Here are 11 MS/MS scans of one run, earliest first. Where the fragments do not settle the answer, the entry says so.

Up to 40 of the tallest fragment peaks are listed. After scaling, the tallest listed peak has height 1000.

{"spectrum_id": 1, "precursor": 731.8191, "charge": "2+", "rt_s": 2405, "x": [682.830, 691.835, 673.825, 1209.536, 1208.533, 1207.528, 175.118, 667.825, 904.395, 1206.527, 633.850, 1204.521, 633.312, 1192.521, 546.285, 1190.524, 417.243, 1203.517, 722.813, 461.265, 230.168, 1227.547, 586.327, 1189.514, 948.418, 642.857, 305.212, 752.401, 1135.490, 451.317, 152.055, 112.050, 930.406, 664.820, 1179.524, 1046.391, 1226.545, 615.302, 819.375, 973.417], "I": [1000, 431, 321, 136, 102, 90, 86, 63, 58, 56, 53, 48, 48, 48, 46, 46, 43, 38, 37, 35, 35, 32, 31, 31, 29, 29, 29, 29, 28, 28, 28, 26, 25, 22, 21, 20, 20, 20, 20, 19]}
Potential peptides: {"[TMTpro]-SS[Phospho]GDGEELER": 0.60, "[TMTpro]-S[Phospho]SGDGEELER": 0.40}
The site of the modification is ambiguous.
Measured neutral mass: 1461.624 Da
Fragment annotation, assuming the first: p-H3PO4(2+) (682.830) | y1 (175.118) | y8 (904.395) | b4-H3PO4 (633.312) | y4 (546.285) | y3 (417.243) | p-H2O(2+) (722.813) | b2-H3PO4 (461.265) | b7-H3PO4 (948.418) | intact tag (305.212) | b7 (1046.391) | b6-H3PO4 (819.375) | y9-H3PO4 (973.417)

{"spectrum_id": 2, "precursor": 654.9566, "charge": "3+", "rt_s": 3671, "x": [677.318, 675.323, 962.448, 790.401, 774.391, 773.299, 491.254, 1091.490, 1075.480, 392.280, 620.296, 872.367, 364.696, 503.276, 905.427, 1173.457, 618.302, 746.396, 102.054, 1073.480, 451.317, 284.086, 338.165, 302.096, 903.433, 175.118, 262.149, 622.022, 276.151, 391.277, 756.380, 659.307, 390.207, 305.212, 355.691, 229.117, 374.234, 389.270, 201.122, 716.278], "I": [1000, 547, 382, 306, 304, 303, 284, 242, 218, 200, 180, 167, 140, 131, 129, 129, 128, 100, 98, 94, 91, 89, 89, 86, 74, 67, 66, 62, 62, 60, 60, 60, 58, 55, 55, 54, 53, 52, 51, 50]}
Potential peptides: {"[TMTpro]-S[Phospho]EDGVEGDLGETQSR": 0.99}
Monoisotopic mass: 1961.8540 Da
Matched intensity: 84%
Measured neutral mass: 1961.848 Da
Residues the ladder does not order: S1-D3
Fragment annotation: y6 (677.318) | b4-H3PO4 (675.323) | y9 (962.448) | y7 (790.401) | b5-H3PO4 (774.391) | b4 (773.299) | y4 (491.254) | y10 (1091.490) | b8-H3PO4 (1075.480) | y5 (620.296) | b5 (872.367) | b2-H3PO4 (503.276) | y8 (905.427) | b8 (1173.457) | b3-H3PO4 (618.302) | E immonium (102.054) | y10-H2O (1073.480) | internal EDG-H2O (284.086) | internal EDG (302.096) | b6-H3PO4 (903.433) | y1 (175.118) | y2 (262.149) | y6-H2O (659.307) | y3 (390.207) | intact tag (305.212) | internal VE (229.117) | internal VE-CO (201.122) | b3 (716.278)

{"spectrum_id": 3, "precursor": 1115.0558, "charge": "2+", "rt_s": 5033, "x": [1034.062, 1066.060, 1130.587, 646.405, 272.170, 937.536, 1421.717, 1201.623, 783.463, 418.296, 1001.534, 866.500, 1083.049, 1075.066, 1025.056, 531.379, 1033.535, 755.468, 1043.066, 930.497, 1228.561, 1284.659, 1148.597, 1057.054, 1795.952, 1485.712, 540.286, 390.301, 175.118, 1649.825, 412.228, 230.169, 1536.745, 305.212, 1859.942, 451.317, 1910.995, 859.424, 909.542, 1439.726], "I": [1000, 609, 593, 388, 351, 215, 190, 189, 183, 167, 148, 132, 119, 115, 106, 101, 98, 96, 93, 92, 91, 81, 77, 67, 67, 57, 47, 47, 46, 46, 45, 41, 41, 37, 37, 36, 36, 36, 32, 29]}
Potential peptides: {"[TMTpro]-LLDHM[Oxidation]APPPVAEQAS[Phospho]PR": 0.98}
Monoisotopic mass: 2228.0985 Da
Matched intensity: 65%
Measured neutral mass: 2228.097 Da
Residues the ladder does not order: P7-S15
Fragment annotation: p-H3PO4(2+) (1066.060) | y11-H3PO4 (1130.587) | b3 (646.405) | y2 (272.170) | b6-CH4SO (937.536) | y12-H3PO4 (1201.623) | b4 (783.463) | b1 (418.296) | b6 (1001.534) | b5-CH4SO (866.500) | p-CH4SO(2+) (1083.049) | b2 (531.379) | y10-H3PO4 (1033.535) | a4 (755.468) | b5 (930.497) | y11 (1228.561) | y14-H3PO4 (1485.712) | y5-H3PO4 (540.286) | a1 (390.301) | y1 (175.118) | y4-H3PO4 (412.228) | intact tag (305.212) | b15-H3PO4 (1859.942)

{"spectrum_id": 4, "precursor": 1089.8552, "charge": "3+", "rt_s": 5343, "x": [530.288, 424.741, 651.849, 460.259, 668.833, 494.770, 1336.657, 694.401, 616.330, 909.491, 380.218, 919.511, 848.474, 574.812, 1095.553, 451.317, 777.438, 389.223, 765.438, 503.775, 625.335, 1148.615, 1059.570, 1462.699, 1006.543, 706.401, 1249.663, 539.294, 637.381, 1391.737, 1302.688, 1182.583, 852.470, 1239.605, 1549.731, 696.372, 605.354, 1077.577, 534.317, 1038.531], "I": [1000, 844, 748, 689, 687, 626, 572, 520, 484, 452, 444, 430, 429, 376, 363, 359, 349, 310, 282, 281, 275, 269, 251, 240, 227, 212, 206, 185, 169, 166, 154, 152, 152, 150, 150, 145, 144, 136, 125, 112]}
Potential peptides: {"[TMTpro]-SAAATAAASAATAASAASGS[Phospho]PGSGEGSAGGEK[TMTpro]": 0.90, "[TMTpro]-SAAATAAASAATAASAAS[Phospho]GSPGSGEGSAGGEK[TMTpro]": 0.10}
The site of the modification is ambiguous.
Monoisotopic mass: 3266.5549 Da
Matched intensity: 54%
Measured neutral mass: 3266.544 Da
Residues the ladder does not order: S1-A3, S15-S20, G30-E31
Fragment annotation, assuming the first: y12(2+) (668.833) | y12 (1336.657) | y4 (694.401) | y7 (909.491) | b8 (919.511) | b7 (848.474) | y9 (1095.553) | y1 (451.317) | b6 (777.438) | y5 (765.438) | b11 (1148.615) | b10-H2O (1059.570) | y14-H3PO4 (1462.699) | b9 (1006.543) | b5 (706.401) | b12 (1249.663) | y3 (637.381) | b14 (1391.737) | b13-H2O (1302.688) | y10 (1182.583) | y6 (852.470) | y11 (1239.605) | y15-H3PO4 (1549.731) | b4 (605.354) | b10 (1077.577) | b3 (534.317) | y8 (1038.531)

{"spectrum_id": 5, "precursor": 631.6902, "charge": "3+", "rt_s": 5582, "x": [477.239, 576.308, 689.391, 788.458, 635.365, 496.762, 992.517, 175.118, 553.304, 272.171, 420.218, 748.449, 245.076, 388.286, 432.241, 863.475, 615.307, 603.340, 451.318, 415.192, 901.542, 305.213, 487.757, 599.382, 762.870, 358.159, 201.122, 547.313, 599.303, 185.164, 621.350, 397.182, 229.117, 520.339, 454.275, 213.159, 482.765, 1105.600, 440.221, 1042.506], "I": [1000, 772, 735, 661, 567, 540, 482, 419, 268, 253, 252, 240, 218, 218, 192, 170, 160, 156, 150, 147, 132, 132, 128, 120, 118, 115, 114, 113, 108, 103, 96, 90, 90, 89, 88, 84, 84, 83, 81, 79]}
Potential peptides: {"K[TMTpro]SDIDEIVLVGGSTR": 0.98}
Monoisotopic mass: 1892.0539 Da
Matched intensity: 79%
Measured neutral mass: 1892.049 Da
Residues the ladder does not order: K1-S2, G12-T14
Fragment annotation: y5 (477.239) | y6 (576.308) | y7 (689.391) | y8 (788.458) | b3 (635.365) | b6(2+) (496.762) | b6 (992.517) | y1 (175.118) | b7(2+) (553.304) | y4 (420.218) | b4 (748.449) | internal DE (245.076) | b5(2+) (432.241) | b5 (863.475) | y9 (901.542) | intact tag (305.213) | b6-H2O(2+) (487.757) | internal IDE (358.159) | internal DI-CO (201.122) | internal IV-CO (185.164) | internal DI (229.117) | b2 (520.339) | internal IV (213.159) | b7 (1105.600)

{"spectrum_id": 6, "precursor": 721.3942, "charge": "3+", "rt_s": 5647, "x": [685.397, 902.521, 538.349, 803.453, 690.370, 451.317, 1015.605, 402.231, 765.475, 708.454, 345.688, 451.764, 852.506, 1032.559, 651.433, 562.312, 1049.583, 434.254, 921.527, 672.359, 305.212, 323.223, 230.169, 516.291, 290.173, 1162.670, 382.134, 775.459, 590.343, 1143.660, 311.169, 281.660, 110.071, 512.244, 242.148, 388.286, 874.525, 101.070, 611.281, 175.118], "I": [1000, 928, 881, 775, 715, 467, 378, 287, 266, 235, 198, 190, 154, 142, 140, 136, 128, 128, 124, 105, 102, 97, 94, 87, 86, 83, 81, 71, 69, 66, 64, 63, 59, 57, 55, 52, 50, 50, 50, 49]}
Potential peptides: {"[TMTpro]-EQQIVIQS[Phospho]SGGLSK[TMTpro]": 0.95}
Monoisotopic mass: 2161.1641 Da
Matched intensity: 69%
Measured neutral mass: 2161.161 Da
Residues the ladder does not order: none
Fragment annotation: b5 (902.521) | y2 (538.349) | b4 (803.453) | b3 (690.370) | y1 (451.317) | b6 (1015.605) | y5 (765.475) | y4 (708.454) | y6 (852.506) | y3 (651.433) | b2 (562.312) | y8-H3PO4 (1049.583) | b1 (434.254) | y7-H3PO4 (921.527) | b3-H2O (672.359) | intact tag (305.212) | y9-H3PO4 (1162.670) | a4 (775.459) | b7 (1143.660) | internal QI (242.148) | a5 (874.525) | Q immonium (101.070)

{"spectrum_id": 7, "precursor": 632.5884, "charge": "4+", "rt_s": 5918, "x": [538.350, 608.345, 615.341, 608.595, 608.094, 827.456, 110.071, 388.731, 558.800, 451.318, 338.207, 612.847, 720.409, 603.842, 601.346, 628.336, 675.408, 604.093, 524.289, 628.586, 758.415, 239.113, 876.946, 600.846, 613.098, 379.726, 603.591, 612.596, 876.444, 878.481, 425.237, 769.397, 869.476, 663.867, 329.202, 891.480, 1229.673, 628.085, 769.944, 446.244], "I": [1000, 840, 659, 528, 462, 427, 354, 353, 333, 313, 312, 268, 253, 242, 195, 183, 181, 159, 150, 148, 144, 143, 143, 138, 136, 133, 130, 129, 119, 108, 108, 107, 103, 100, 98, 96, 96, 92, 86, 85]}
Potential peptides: {"[TMTpro]-RETNLES[Phospho]LPLVDTHSK[TMTpro]": 0.98}
Monoisotopic mass: 2526.3340 Da
Matched intensity: 85%
Measured neutral mass: 2526.324 Da
Residues the ladder does not order: R1-E6, S7-L8, P9-L10
Fragment annotation: y2 (538.350) | p-H3PO4(4+) iso1 (608.345) | b8-H3PO4(2+) (615.341) | p-H3PO4(4+) iso2 (608.595) | p-H3PO4(4+) (608.094) | b12-H3PO4(2+) (827.456) | H immonium (110.071) | y4(2+) (388.731) | b7-H3PO4(2+) (558.800) | y1 (451.318) | y3(2+) (338.207) | b10-H3PO4(2+) (720.409) | y8(2+) iso1 (601.346) | p-NH3(4+) (628.336) | y3 (675.408) | b6(2+) (524.289) | p-NH3(4+) iso1 (628.586) | internal TH (239.113) | b12(2+) iso1 (876.946) | y8(2+) (600.846) | y4-H2O(2+) (379.726) | b12(2+) (876.444) | internal PLVD (425.237) | b10(2+) (769.397) | b9-H3PO4(2+) (663.867) | y3-H2O(2+) (329.202) | y5 (891.480) | b8-H3PO4 (1229.673) | p-H2O(4+) (628.085) | b11-H3PO4(2+) (769.944) | y5(2+) (446.244)

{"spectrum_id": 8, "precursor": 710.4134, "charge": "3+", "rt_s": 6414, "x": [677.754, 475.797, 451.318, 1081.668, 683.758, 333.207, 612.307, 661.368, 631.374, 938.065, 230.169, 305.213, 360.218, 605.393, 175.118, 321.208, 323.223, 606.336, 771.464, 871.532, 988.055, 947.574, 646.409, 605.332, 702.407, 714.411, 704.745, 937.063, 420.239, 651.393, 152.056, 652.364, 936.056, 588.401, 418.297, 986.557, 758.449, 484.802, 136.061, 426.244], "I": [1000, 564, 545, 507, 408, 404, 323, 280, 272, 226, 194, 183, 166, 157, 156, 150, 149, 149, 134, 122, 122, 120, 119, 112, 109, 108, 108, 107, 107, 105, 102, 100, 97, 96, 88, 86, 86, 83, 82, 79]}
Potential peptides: {"[TMTpro]-SGK[TMTpro]S[Phospho]PILVATAVAAR": 0.80}
Measured neutral mass: 2128.218 Da
Fragment annotation: p-H3PO4(3+) (677.754) | b4-H3PO4(2+) (475.797) | y11 (1081.668) | intact tag (305.213) | y1 (175.118) | y9 (871.532) | y8 (758.449)

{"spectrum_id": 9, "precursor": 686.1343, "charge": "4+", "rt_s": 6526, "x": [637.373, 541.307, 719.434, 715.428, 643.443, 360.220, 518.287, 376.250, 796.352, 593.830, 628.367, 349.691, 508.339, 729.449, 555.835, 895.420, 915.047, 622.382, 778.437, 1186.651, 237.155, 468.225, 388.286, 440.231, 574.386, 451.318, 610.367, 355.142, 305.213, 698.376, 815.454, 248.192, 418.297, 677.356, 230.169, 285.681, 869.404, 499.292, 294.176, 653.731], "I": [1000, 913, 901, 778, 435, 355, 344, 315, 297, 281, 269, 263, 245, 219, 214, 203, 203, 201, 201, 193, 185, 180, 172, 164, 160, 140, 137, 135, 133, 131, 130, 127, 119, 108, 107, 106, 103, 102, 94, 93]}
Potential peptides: {"[TMTpro]-SGS[Phospho]PTVPIK[TMTpro]PPC[Carbamidomethyl]IPNGK[TMTpro]": 0.85}
Monoisotopic mass: 2740.5169 Da
Matched intensity: 47%
Measured neutral mass: 2740.508 Da
Residues the ladder does not order: S1-V6, P7-K9, P10-I13
Fragment annotation: y4 (719.434) | internal PIK[TMTpro] (643.443) | y4(2+) (360.220) | b3-H3PO4 (518.287) | b5-H2O (796.352) | y8(2+) (593.830) | y2 (508.339) | b9-H3PO4(2+) (729.449) | b6-H2O (895.420) | y11(2+) (915.047) | y3 (622.382) | b9(2+) (778.437) | y8 (1186.651) | internal PPC[Carbamidomethyl]I (468.225) | y1 (451.318) | y11(3+) (610.367) | internal PPC[Carbamidomethyl] (355.142) | intact tag (305.213) | b6-H3PO4 (815.454)

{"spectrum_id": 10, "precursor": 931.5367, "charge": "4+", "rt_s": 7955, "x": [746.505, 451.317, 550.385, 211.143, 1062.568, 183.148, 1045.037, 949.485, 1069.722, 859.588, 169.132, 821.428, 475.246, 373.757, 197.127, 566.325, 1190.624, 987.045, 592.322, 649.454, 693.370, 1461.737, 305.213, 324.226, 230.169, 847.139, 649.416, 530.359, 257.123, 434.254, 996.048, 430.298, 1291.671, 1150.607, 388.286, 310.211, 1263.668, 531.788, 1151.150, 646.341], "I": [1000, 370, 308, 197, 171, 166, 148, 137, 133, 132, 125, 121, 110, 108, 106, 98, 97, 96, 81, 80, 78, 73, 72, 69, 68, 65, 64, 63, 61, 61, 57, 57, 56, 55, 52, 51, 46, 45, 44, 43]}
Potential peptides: {"[TMTpro]-EGTTQQLQTTS[Phospho]PK[TMTpro]PLVQQPILPVVK[TMTpro]": 0.90, "[TMTpro]-EGTTQQLQTT[Phospho]SPK[TMTpro]PLVQQPILPVVK[TMTpro]": 0.10}
The site of the modification is ambiguous.
Monoisotopic mass: 3722.1205 Da
Matched intensity: 87%
Measured neutral mass: 3722.118 Da
Residues the ladder does not order: G2-T3, T10-K13, P14-Q17, P19-I20
Fragment annotation, assuming the first: y4 (746.505) | y1 (451.317) | y2 (550.385) | internal PL (211.143) | b7 (1062.568) | internal PL-CO (183.148) | b13(2+) (1045.037) | b6 (949.485) | y7 (1069.722) | y5 (859.588) | internal PV-CO (169.132) | b5 (821.428) | y4(2+) (373.757) | internal PV (197.127) | internal PLVQQ (566.325) | b8 (1190.624) | b3 (592.322) | y3 (649.454) | b4 (693.370) | b11-H3PO4 (1461.737) | intact tag (305.213) | internal PIL (324.226) | internal PK[TMTpro] (530.359) | internal QQ (257.123) | b1 (434.254) | b13-H3PO4(2+) (996.048) | y5(2+) (430.298) | b9 (1291.671) | internal PLV (310.211) | b17(2+) (1263.668)

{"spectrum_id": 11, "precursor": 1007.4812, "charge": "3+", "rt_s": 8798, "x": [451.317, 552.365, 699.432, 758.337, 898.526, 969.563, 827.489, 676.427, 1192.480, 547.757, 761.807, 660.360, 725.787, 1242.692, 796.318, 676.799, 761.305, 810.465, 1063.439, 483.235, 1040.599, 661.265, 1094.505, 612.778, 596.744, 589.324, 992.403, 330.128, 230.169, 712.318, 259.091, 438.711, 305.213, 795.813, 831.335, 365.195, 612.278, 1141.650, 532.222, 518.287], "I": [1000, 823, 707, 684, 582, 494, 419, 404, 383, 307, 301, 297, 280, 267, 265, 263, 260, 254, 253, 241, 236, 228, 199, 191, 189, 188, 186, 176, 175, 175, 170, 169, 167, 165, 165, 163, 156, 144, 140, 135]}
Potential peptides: {"[TMTpro]-S[Phospho]GSAASM[Oxidation]AEEEASAVTTAAAQFTK[TMTpro]": 0.75, "[TMTpro]-SGS[Phospho]AASM[Oxidation]AEEEASAVTTAAAQFTK[TMTpro]": 0.20}
The site of the modification is ambiguous.
Measured neutral mass: 3019.422 Da
Fragment annotation, assuming the first: y1 (451.317) | y2 (552.365) | y3 (699.432) | b5 (758.337) | y5 (898.526) | y6 (969.563) | y4 (827.489) | b9 (1192.480) | b5-H3PO4 (660.360) | y9 (1242.692) | y4-NH3 (810.465) | b8 (1063.439) | y7 (1040.599) | b9-H3PO4 (1094.505) | b4-H3PO4 (589.324) | b7 (992.403) | internal AEE (330.128) | internal EE (259.091) | intact tag (305.213) | y8 (1141.650) | b3-H3PO4 (518.287)

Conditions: Sample details: fraction: 1. The proteins underwent trypsin digestion. The fragments were produced by HCD.